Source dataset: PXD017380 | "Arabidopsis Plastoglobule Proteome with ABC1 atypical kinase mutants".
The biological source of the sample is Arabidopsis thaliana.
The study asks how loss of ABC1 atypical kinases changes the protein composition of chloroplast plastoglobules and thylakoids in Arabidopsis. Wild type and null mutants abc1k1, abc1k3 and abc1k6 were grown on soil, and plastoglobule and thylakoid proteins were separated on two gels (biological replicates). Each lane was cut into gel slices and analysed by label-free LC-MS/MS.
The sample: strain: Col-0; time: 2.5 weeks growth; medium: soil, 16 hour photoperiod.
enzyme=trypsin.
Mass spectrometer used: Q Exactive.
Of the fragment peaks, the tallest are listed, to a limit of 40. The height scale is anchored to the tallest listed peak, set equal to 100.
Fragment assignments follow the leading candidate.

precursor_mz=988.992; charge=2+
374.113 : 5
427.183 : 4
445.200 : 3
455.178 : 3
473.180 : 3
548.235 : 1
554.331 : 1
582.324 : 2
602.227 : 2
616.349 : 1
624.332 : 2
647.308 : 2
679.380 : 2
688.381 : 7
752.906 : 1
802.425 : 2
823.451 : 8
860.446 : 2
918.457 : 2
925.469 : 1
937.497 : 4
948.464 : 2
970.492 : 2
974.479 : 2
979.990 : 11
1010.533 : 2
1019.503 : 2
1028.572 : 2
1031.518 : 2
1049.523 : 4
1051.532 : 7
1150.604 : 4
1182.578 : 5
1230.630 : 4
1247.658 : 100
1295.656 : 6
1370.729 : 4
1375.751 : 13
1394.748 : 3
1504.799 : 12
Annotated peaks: 823.451 [y7] | 937.497 [y8] | 1051.532 [y9] | 1150.604 [y10] | 1247.658 [y11] | 624.332 [y11²⁺] | 1375.751 [y12] | 688.381 [y12²⁺] | 1504.799 [y13] | 752.906 [y13²⁺] | 802.425 [y14²⁺] | 374.113 [b3] | 473.180 [b4] | 602.227 [b5] | 1230.630 [y11-NH3] | 679.380 [y12-H2O²⁺] | 455.178 [b4-H2O] | 979.990 [precursor-H2O²⁺]
Putative IDs:
1. EEDVEKPVNNPFSFLGR (prob. 99%)
PTMs: none | Molecular formula: C88H133N23O29 | Monoisotopic mass: 1975.9640 Da | Share of listed intensity explained: 78% | Bond coverage: 8 of 16 | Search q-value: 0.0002 | Measured neutral mass: 1975.969 Da | Order taken from the database: E1-D3, P11-R17